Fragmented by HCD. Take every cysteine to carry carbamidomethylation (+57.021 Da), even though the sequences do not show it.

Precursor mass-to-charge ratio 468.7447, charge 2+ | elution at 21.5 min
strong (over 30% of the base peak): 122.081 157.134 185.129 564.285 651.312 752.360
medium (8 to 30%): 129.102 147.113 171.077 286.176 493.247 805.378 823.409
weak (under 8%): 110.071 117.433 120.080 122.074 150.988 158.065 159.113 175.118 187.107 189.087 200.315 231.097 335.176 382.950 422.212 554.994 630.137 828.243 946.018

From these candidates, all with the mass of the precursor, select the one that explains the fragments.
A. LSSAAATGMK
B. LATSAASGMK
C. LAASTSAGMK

B = LATSAASGMK.

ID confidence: very strong, 99%
Annotated peaks:
752.360	y8
157.134	a2
185.129	b2
651.312	y7
564.285	y6
493.247	y5
129.102	y1-H2O
286.176	b3
823.409	y9
805.378	y9-H2O
171.077	TS-H2O internal
147.113	y1
422.212	y4
335.176	y3
189.087	TS internal